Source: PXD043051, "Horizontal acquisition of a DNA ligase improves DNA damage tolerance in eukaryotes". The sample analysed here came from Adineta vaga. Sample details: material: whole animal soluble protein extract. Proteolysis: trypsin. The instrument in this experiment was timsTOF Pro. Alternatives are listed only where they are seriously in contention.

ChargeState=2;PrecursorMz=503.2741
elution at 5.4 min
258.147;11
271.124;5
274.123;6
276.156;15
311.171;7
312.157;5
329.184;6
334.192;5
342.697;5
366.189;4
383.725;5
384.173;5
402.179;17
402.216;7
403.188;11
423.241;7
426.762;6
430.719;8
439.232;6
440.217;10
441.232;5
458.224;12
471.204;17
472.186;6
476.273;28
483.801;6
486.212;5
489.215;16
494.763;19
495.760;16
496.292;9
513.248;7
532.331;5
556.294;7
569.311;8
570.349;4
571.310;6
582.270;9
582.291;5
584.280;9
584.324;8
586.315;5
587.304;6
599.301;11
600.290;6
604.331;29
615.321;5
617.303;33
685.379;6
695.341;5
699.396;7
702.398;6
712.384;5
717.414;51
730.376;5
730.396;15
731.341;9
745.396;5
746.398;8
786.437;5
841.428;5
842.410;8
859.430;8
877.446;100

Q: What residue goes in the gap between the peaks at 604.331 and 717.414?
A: The spacing comes out at 113.083. That corresponds to leucine or isoleucine (L/I), residue mass 113.084.

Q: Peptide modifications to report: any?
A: Yes, the peptide carries carbamidomethylation on C2.

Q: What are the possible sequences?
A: KC[Carbamidomethyl]LQSLEK (confidence 99%)

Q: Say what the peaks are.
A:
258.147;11 y2-H2O
271.124;5 b2-H2O
274.123;6 int C[Carbamidomethyl]L
276.156;15 y2
311.171;7 int LQS-H2O
312.157;5 ?
329.184;6 int LQS
334.192;5 ?
342.697;5 ?
366.189;4 ?
383.725;5 ?
384.173;5 ?
402.179;17 int C[Carbamidomethyl]LQ
402.216;7 b3
403.188;11 ?
423.241;7 ?
426.762;6 ?
430.719;8 y7-NH3++
439.232;6 y7++
440.217;10 ?
441.232;5 ?
458.224;12 int QSLE
471.204;17 ?
472.186;6 ?
476.273;28 y4
483.801;6 ?
486.212;5 ?
489.215;16 int C[Carbamidomethyl]LQS
494.763;19 precursor-NH3++
495.760;16 ?
496.292;9 ?
513.248;7 b4-NH3
532.331;5 ?
556.294;7 ?
569.311;8 ?
570.349;4 ?
571.310;6 ?
582.270;9 ?
582.291;5 ?
584.280;9 ?
584.324;8 ?
586.315;5 y5-H2O
587.304;6 y5-NH3
599.301;11 b5-H2O
600.290;6 b5-NH3
604.331;29 y5
615.321;5 ?
617.303;33 b5
685.379;6 ?
695.341;5 ?
699.396;7 y6-H2O
702.398;6 a6
712.384;5 b6-H2O
717.414;51 y6
730.376;5 ?
730.396;15 b6
731.341;9 ?
745.396;5 ?
746.398;8 ?
786.437;5 ?
841.428;5 b7-H2O
842.410;8 b7-NH3
859.430;8 b7
877.446;100 y7

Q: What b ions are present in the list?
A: b3, b5, b6 and b7.

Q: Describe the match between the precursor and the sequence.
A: The computed m/z is 503.2735; the error is therefore +1.2 ppm.

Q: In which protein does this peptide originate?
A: Small ribosomal subunit protein eS19 (EDS130_LOCUS29095, A0A815BNM9, Adineta ricciae), residues 106 to 113; number of other genes with the same peptide: 7.